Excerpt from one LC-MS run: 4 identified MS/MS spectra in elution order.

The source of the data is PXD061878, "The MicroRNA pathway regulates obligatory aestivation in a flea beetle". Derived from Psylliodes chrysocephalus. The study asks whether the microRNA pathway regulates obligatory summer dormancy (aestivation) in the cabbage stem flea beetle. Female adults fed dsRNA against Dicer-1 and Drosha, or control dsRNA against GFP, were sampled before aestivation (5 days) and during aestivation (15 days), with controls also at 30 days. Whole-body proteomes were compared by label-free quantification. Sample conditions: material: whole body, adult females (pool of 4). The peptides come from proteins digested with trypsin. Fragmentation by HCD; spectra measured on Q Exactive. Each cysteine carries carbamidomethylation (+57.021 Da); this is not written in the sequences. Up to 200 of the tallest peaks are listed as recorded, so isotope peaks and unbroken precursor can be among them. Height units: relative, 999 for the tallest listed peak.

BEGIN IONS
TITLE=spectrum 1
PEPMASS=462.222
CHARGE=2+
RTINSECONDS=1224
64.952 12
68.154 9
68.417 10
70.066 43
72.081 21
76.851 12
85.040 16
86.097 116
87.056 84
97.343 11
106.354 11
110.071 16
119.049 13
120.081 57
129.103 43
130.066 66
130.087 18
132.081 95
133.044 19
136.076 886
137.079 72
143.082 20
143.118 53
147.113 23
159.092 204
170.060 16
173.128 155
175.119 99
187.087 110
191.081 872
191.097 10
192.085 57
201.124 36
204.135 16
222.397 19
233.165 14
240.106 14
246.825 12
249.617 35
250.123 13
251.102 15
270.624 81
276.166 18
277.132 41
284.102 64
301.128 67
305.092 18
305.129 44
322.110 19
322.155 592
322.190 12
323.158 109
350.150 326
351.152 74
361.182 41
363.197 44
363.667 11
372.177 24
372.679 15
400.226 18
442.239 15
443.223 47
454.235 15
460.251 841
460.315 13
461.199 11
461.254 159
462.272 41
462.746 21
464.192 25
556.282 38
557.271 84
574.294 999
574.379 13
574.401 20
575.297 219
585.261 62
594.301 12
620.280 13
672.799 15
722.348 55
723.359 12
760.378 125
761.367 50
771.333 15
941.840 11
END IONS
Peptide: YWNPSTR
P(correct): 99%
Theoretical neutral mass: 922.4297 Da
Annotation: 175.119 (y1), 276.166 (y2), 363.197 (y3), 460.251 (y4), 574.294 (y5), 760.378 (y6), 350.150 (b2), 464.192 (b3), 442.239 (y4-H2O), 443.223 (y4-NH3), 556.282 (y5-H2O), 557.271 (y5-NH3), 372.177 (y6-NH3 2+), 322.155 (a2), 301.128 (internal WN), 70.066 (P immonium), 87.056 (N immonium), 136.076 (Y immonium), 159.092 (W immonium), 137.079 (Y immonium 13C), 323.158 (a2 13C), 351.152 (b2 13C), 372.679 (y6-NH3 2+ 13C), 461.254 (y4 13C), 575.297 (y5 13C)

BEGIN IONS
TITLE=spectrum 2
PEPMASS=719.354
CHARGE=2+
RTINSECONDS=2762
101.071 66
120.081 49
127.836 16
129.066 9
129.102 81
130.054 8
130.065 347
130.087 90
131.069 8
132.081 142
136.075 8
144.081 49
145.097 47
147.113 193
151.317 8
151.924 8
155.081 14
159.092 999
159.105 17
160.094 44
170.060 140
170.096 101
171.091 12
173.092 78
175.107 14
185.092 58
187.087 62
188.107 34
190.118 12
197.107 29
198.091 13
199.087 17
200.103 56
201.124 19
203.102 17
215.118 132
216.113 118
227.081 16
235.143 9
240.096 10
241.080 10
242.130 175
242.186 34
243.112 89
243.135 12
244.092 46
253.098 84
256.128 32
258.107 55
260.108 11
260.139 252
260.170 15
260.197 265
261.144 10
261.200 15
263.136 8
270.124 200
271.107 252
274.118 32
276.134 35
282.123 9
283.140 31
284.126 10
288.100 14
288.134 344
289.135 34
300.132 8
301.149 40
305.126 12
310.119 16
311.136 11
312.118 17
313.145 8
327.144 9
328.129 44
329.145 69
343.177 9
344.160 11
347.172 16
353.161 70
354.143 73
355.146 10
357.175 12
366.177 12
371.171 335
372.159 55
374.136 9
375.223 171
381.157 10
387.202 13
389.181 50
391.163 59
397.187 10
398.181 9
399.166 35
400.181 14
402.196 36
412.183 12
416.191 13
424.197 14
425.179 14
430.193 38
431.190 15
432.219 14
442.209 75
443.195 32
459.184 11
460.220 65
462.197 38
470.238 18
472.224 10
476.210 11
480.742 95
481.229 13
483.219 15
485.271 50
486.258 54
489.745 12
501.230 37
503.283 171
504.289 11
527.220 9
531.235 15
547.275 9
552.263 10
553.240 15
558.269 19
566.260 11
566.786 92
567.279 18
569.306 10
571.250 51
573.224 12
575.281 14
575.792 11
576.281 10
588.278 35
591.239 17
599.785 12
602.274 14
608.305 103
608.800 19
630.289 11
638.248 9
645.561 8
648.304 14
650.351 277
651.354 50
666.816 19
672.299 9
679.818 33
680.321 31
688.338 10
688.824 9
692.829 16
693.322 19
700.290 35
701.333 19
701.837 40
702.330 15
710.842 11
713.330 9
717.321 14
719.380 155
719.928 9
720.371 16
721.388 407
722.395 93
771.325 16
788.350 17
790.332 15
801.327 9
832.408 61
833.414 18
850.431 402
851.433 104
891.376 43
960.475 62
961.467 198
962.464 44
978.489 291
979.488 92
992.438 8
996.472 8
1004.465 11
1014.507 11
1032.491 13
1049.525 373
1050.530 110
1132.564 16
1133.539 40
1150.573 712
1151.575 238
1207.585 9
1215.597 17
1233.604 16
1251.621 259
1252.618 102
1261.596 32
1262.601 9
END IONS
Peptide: WTTAQEAFQDLK
P(correct): 99%
Theoretical neutral mass: 1436.6936 Da
Annotation: 147.113 (y1), 260.197 (y2), 375.223 (y3), 503.283 (y4), 650.351 (y5), 721.388 (y6), 850.431 (y7), 978.489 (y8), 489.745 (y8 2+), 1049.525 (y9), 1150.573 (y10), 575.792 (y10 2+), 1251.621 (y11), 288.134 (b2), 389.181 (b3), 460.220 (b4), 588.278 (b5), 717.321 (b6), 788.350 (b7), 129.102 (y1-H2O), 130.087 (y1-NH3), 242.186 (y2-H2O), 485.271 (y4-H2O), 486.258 (y4-NH3), 960.475 (y8-H2O), 961.467 (y8-NH3), 480.742 (y8-H2O 2+), 1032.491 (y9-NH3), 1132.564 (y10-H2O), 1133.539 (y10-NH3), 566.786 (y10-H2O 2+), 567.279 (y10-NH3 2+), 1233.604 (y11-H2O), 270.124 (b2-H2O), 371.171 (b3-H2O), 442.209 (b4-H2O), 571.250 (b5-NH3), 700.290 (b6-NH3), 771.325 (b7-NH3), 260.139 (a2), 710.842 (prec-NH3 2+), 145.097 (internal TA-CO), 155.081 (internal TA-H2O), 173.092 (internal TA), 175.107 (internal TT-CO), 185.092 (internal TT-H2O), 200.103 (internal AQ), 203.102 (internal TT), 240.096 (internal QE-H2O), 244.092 (internal QD), 258.107 (internal QE), 276.134 (internal FQ), 283.140 (internal TAQ-H2O), 301.149 (internal TAQ), 311.136 (internal AQE-H2O), 329.145 (internal AQE), 347.172 (internal AFQ), 357.175 (internal QDL), 391.163 (internal FQD), 400.181 (internal AQEA), 402.196 (internal TTAQ), 430.193 (internal TAQE), 462.197 (internal AFQD), 476.210 (internal QEAF), 101.071 (Q immonium), 120.081 (F immonium), 159.092 (W immonium), 160.094 (W immonium 13C), 261.144 (a2 13C), 261.200 (y2 13C), 289.135 (b2 13C), 504.289 (y4 13C), 651.354 (y5 13C), 722.395 (y6 13C), 851.433 (y7 13C), 962.464 (y8-NH3 13C), 979.488 (y8 13C), 1050.530 (y9 13C), 1151.575 (y10 13C), 1252.618 (y11 13C)

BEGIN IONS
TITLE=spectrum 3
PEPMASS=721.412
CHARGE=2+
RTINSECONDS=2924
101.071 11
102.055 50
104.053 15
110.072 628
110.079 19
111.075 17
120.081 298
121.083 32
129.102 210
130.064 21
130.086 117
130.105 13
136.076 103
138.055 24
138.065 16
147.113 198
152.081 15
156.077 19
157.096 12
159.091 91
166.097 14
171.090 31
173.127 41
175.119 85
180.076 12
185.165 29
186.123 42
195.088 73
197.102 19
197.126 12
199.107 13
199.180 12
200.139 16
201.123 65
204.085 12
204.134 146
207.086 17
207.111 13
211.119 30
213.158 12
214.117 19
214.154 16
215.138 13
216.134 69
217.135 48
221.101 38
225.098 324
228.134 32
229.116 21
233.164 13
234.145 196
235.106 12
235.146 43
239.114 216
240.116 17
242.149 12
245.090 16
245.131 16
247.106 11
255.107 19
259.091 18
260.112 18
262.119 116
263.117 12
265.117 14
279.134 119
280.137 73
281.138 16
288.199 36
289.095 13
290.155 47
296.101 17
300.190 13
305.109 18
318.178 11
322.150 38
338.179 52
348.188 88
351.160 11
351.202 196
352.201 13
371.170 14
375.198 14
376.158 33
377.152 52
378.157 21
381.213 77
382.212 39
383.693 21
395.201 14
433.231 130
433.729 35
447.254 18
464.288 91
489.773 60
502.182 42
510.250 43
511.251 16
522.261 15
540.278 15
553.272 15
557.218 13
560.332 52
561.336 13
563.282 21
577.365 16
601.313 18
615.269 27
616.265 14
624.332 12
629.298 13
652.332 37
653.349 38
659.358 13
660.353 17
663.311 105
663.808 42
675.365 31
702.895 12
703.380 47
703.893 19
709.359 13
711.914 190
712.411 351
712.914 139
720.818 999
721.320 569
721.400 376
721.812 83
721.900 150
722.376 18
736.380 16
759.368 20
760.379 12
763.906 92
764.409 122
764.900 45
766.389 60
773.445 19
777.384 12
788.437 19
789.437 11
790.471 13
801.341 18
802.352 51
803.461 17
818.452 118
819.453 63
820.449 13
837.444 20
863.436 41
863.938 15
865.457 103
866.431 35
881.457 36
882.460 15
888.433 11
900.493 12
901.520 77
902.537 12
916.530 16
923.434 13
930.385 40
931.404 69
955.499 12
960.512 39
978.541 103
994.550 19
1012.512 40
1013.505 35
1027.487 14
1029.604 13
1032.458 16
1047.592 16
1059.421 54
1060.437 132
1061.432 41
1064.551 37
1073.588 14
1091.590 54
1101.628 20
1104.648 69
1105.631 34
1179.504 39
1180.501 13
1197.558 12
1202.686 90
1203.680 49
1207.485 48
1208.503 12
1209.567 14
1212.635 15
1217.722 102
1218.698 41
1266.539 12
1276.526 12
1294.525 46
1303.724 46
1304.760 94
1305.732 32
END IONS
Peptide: HSLGSAVNVIIFGK
P(correct): 99%
Theoretical neutral mass: 1440.8089 Da
Annotation: 147.113 (y1), 204.134 (y2), 351.202 (y3), 464.288 (y4), 577.365 (y5), 790.471 (y7), 1104.648 (y11), 1217.722 (y12), 1304.760 (y13), 225.098 (b2), 338.179 (b3), 395.201 (b4), 553.272 (b6), 652.332 (b7), 766.389 (b8), 383.693 (b8 2+), 865.457 (b9), 433.231 (b9 2+), 978.541 (b10), 489.773 (b10 2+), 129.102 (y1-H2O), 130.086 (y1-NH3), 186.123 (y2-H2O), 447.254 (y4-NH3), 773.445 (y7-NH3), 1029.604 (y10-H2O), 207.086 (b2-H2O), 960.512 (b10-H2O), 197.102 (a2), 712.411 (prec-H2O 2+), 173.127 (internal SL-CO), 185.165 (internal VI-CO), 201.123 (internal SL), 213.158 (internal VI), 214.117 (internal VN), 110.072 (H immonium), 120.081 (F immonium), 111.075 (H immonium 13C), 121.083 (F immonium 13C), 130.105 (y1-H2O 13C), 433.729 (b9 2+ 13C), 712.914 (prec-H2O 2+ 13C)

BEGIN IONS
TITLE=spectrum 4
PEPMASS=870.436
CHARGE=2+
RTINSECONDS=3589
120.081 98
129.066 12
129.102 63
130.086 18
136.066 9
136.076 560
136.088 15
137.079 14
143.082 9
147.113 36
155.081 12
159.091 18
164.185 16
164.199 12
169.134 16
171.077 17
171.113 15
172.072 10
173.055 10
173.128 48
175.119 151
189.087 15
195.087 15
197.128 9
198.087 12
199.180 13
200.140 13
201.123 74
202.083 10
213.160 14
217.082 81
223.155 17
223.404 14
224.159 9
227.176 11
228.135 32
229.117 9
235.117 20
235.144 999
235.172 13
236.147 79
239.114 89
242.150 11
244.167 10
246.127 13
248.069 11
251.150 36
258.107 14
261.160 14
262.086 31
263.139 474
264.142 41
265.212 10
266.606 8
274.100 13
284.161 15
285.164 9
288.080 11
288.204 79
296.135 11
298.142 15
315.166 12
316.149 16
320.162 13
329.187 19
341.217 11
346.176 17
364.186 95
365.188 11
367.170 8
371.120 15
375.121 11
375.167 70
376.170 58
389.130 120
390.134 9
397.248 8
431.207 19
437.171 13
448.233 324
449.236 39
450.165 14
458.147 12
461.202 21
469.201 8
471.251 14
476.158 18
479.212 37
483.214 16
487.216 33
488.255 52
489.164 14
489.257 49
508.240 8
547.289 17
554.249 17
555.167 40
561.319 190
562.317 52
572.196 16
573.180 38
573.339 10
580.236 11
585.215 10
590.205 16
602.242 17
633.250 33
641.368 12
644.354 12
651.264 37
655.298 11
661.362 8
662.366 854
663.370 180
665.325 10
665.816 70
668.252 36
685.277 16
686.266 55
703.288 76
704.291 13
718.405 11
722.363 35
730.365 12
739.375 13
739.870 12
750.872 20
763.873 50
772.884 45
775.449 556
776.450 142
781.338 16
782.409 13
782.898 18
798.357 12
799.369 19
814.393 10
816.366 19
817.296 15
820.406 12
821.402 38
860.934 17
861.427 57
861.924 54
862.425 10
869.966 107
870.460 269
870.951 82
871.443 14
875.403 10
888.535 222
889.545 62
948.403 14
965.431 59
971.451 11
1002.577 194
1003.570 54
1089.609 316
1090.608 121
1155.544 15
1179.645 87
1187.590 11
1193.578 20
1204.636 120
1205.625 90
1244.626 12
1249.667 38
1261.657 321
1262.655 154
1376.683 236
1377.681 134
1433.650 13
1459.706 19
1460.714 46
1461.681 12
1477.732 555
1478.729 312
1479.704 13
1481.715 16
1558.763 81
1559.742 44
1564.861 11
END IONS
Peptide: YVTDGDSNLITLCIR
P(correct): 99%
Theoretical neutral mass: 1738.8560 Da
Annotation: 175.119 (y1), 288.204 (y2), 448.233 (y3), 561.319 (y4), 662.366 (y5), 775.449 (y6), 888.535 (y7), 1002.577 (y8), 1089.609 (y9), 1204.636 (y10), 1261.657 (y11), 1376.683 (y12), 1477.732 (y13), 739.375 (y13 2+), 263.139 (b2), 364.186 (b3), 479.212 (b4), 651.264 (b6), 965.431 (b9), 431.207 (y3-NH3), 644.354 (y5-H2O), 1244.626 (y11-NH3), 1460.714 (y13-NH3), 730.365 (y13-H2O 2+), 346.176 (b3-H2O), 461.202 (b4-H2O), 633.250 (b6-H2O), 948.403 (b9-NH3), 235.144 (a2), 861.427 (prec-H2O 2+), 173.055 (internal DG), 173.128 (internal VT-CO), 189.087 (internal TD-CO), 199.180 (internal LI-CO), 200.140 (internal NL-CO), 201.123 (internal VT), 202.083 (internal SN), 217.082 (internal TD), 227.176 (internal LI), 228.135 (internal NL), 288.080 (internal DGD), 298.142 (internal VTD-H2O), 315.166 (internal SNL), 316.149 (internal VTD), 341.217 (internal NLI), 375.167 (internal TLC), 389.130 (internal TDGD), 488.255 (internal ITLC), 136.076 (Y immonium), 137.079 (Y immonium 13C), 236.147 (a2 13C), 264.142 (b2 13C), 365.188 (b3 13C), 390.134 (internal TDGD 13C), 449.236 (y3 13C), 562.317 (y4 13C), 663.370 (y5 13C), 739.870 (y13 2+ 13C), 776.450 (y6 13C), 861.924 (prec-H2O 2+ 13C), 862.425 (prec-H2O 2+ 13C2), 889.545 (y7 13C), 1090.608 (y9 13C), 1262.655 (y11 13C), 1377.681 (y12 13C), 1478.729 (y13 13C)